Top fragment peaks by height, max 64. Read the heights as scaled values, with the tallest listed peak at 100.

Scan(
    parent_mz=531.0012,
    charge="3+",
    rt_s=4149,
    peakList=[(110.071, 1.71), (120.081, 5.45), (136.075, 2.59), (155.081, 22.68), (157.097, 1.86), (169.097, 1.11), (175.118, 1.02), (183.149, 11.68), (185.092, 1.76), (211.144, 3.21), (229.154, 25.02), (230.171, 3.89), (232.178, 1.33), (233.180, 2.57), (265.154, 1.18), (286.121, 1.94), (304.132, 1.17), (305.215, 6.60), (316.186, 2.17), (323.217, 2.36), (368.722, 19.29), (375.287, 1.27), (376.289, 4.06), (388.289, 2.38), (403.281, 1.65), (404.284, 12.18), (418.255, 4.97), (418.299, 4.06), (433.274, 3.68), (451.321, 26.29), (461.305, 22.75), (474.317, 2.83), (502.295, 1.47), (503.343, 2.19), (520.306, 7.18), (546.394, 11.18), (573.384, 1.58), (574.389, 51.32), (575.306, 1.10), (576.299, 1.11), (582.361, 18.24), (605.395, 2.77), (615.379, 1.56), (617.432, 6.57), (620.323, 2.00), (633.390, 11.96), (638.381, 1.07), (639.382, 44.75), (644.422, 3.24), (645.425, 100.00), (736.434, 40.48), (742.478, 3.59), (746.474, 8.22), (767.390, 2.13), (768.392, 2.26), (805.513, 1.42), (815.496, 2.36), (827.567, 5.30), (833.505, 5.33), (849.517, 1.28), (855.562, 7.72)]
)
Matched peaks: 155.081: int PG; 169.097: int AP; 183.149: int PL-CO; 211.144: int PL; 286.121: int PGM; 305.215: cleaved tag; 368.722: y4++; 376.289: a1; 404.284: b1; 451.321: y1; 461.305: b2; 546.394: a3; 574.389: b3; 582.361: y2; 617.432: a4; 639.382: y3; 645.425: b4; 736.434: y4; 742.478: b5; 827.567: a6; 849.517: y5; 855.562: b6
Ranking:
1. [TMTpro]-VGLAPLPGMK[TMTpro] (prob. 0.99)
Calculated mass: 1589.9824 Da; Error: -0.4 ppm; Share of listed intensity explained: 76%; Precursor neutral mass: 1589.982 Da; Residues the ladder does not order: none

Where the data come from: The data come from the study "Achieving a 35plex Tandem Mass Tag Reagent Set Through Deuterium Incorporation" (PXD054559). The sample analysed here came from Homo sapiens. Recorded for this sample: material: cells. Digested with trypsin. Fragmentation was done with HCD.